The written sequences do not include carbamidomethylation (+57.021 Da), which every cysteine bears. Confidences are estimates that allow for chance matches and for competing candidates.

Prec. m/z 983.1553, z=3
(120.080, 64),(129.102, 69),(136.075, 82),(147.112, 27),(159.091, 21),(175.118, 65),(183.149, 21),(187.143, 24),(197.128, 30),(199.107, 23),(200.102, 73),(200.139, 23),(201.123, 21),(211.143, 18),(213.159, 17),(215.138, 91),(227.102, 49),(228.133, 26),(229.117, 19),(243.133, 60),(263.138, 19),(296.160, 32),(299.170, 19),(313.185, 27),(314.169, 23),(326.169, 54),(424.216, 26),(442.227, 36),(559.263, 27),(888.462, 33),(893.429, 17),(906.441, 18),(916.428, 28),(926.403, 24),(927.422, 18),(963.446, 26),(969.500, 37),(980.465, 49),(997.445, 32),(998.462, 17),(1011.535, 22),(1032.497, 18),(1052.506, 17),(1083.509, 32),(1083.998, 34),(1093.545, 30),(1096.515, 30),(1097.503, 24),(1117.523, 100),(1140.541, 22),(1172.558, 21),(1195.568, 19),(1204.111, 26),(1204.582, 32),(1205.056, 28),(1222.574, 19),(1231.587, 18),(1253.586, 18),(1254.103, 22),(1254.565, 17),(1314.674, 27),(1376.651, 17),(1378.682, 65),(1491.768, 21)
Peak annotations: {"147.112": "y1 +K", "893.429": "y8", "980.465": "y9 +S", "1093.545": "y10 +I", "1378.682": "y13 +GDI", "1491.768": "y14 +I", "1083.509": "y21(2+)", "243.133": "b2 +EI", "314.169": "b3 +A", "442.227": "b4 +Q", "129.102": "y1-18", "963.446": "y9-17", "1314.674": "y13-64", "1195.568": "y24-17(2+)", "296.160": "b3-18", "424.216": "b4-18", "215.138": "a2", "228.133": "int VGA", "299.170": "int AQV", "313.185": "int IAQ"}
Possible peptides:
  EIAQVGAISANSDAEIGDIISEAM[+15.9949]DKVGK (high)
Chemical formula: C123H207N33O48S; Precursor error: -1.7 ppm; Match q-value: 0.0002; Precursor neutral mass: 2946.444 Da; Order not shown by the fragments: E1-I2, V5-I8, S9-E15, G17-I19, E22-G28

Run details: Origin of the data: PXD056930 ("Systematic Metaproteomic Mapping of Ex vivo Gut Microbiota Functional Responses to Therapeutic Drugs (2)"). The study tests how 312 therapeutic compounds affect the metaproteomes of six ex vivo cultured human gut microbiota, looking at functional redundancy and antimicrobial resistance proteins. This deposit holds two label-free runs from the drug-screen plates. Sample conditions: organism: human gut metagenome; material: feces (ex vivo cultured gut microbiota). Proteins were digested with trypsin. The fragmentation method was HCD, and the measurements were made on Orbitrap Exploris 480.